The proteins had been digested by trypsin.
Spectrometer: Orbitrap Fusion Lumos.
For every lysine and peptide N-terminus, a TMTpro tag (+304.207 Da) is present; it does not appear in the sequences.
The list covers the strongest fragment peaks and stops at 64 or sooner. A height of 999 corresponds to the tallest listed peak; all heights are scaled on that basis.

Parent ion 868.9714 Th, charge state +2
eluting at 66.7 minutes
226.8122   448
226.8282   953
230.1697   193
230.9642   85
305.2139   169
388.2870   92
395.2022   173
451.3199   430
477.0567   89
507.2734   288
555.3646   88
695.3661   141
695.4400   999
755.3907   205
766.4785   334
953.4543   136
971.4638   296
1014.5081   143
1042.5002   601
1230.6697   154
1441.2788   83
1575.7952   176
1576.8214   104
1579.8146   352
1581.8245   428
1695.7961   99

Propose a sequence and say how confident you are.
SDTFSEAPFK
Confidence: 99%

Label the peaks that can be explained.
y3 (695.4400); b7 (1042.5002); y1 (451.3199); y4 (766.4785); b6 (971.4638); b2 (507.2734); b4 (755.3907); tag ion (305.2139); y8 (1230.6697); a7 (1014.5081); b6-H2O (953.4543)

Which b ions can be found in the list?
b2, b4, b6 and b7.

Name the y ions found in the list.
y1, y3, y4 and y8.

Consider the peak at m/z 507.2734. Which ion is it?
Assignment for m/z 507.2734: b2, i.e. the first 2 residues (SD), charge 1+.

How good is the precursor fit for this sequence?
The expected m/z is 868.9712, making the error +0.3 ppm.